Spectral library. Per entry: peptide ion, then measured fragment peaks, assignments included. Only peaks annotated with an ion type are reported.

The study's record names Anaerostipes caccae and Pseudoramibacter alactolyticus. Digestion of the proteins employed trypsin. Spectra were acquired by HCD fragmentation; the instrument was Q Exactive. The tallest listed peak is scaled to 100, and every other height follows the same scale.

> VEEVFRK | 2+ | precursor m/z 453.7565
72.081 100 immonium V
84.045 8 immonium E-H2O
84.081 34 immonium K-NH3
102.056 16 immonium E
120.081 7 immonium F
129.102 43 y1-H2O
130.086 14 y1-NH3
147.113 11 y1
201.123 50 a2
229.118 30 b2
259.094 4 int EE
330.694 8 y5-H2O(2+)
358.159 6 b3
395.216 9 y6-H2O(2+)
404.221 5 y6(2+)
450.280 10 y3
549.349 16 y4
678.395 50 y5
807.436 23 y6
Assignment confidence: secure

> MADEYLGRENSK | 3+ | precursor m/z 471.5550
102.055 18 immonium E
104.053 100 immonium M
129.102 41 y1-H2O
130.086 14 y1-NH3
136.076 51 immonium Y
143.118 5 int LG-CO
147.113 21 y1
159.077 11 int AD-CO
171.113 4 int LG
175.090 47 a2
187.072 19 int AD
203.085 11 b2
216.135 3 y2-H2O
217.082 13 int DE-CO
217.118 6 y2-NH3
234.145 13 y2
245.077 23 int DE
265.120 8 int EY-CO
293.113 3 int EY
316.114 21 int ADE
345.680 3 y6(2+)
348.187 3 y3
402.223 9 y7(2+)
408.139 7 int DEY
475.239 3 y8-NH3(2+)
477.228 3 y4
479.176 4 int ADEY
483.754 23 y8(2+)
539.268 11 y9-H2O(2+)
548.276 18 y9(2+)
597.275 6 y10-NH3(2+)
605.790 27 y10(2+)
641.308 42 y11(2+)
672.338 5 y6-H2O
673.330 13 y6-NH3
690.353 46 y6
786.412 8 y7-NH3
803.437 33 y7
966.498 24 y8
1065.475 2 b9
1078.526 4 y9-NH3
Assignment confidence: secure

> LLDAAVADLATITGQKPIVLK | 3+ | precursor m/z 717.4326
159.076 13 int TG
171.112 8 int AV
186.089 5 int GQ
187.071 23 int DA
199.180 100 a2
201.123 11 int LD-CO
227.175 32 b2
229.118 12 int LD
242.149 11 int AAV
258.108 56 int DAA
260.196 24 y2
286.141 15 int VAD
300.155 29 int LDA
313.189 8 int AAVA
342.201 43 b3
357.177 34 int DAAV
359.265 12 y3
371.192 46 int LDAA
399.225 9 int VADL
413.237 9 b4
456.285 10 a5
484.275 9 b5
569.404 55 y5
599.384 11 y11(2+)
697.504 15 y6
784.467 15 y15(2+)
834.015 14 y16(2+)
869.531 10 y17(2+)
882.571 40 y8
935.535 10 b10-H2O
962.567 10 y19(2+)
983.623 64 y9
1096.703 37 y10
1197.763 45 y11
1268.795 46 y12
1381.884 11 y13
1496.914 10 y14
Assignment confidence: secure

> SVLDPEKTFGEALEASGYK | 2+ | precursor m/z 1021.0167
147.112 8 y1
159.112 21 a2
187.107 35 b2
201.121 9 int LD-CO
229.118 12 int LD
355.195 14 int PEK
367.199 15 y3
454.230 22 y4
525.269 23 y5
813.903 100 y15(2+)
927.974 19 y17(2+)
1024.500 27 y10
1171.567 30 y11
1272.611 50 y12
1400.689 17 y13
1626.788 31 y15
Assignment confidence: secure

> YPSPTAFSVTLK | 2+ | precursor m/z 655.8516
120.081 100 immonium F
129.103 81 y1-H2O
130.087 30 y1-NH3
136.076 80 immonium Y
147.113 39 y1
233.129 32 a2
260.198 12 y2
261.124 31 b2
270.145 10 int PTA
320.163 11 a3
348.156 18 b3
361.245 12 y3
482.280 34 y9(2+)
694.410 17 y6
765.441 23 y7
866.489 17 y8
963.561 45 y9
1050.568 39 y10
Assignment confidence: probable

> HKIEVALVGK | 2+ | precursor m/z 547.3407
84.045 8 immonium E-H2O
84.081 64 immonium K-NH3
86.097 71 immonium L/I
101.108 5 immonium K
102.055 10 immonium E
110.072 87 immonium H
129.102 100 y1-H2O
130.087 16 y1-NH3
147.113 32 y1
186.124 8 y2-H2O
187.108 5 y2-NH3
204.134 40 y2
248.151 7 b2-H2O
266.161 21 b2
303.204 18 y3
339.699 3 b6(2+)
361.233 6 b3-H2O
379.245 6 b3
413.240 8 int IEVA
478.812 8 y9(2+)
678.390 10 b6
715.433 11 y7
791.468 11 b7
828.524 20 y8
890.537 10 b8
956.604 7 y9
Assignment confidence: secure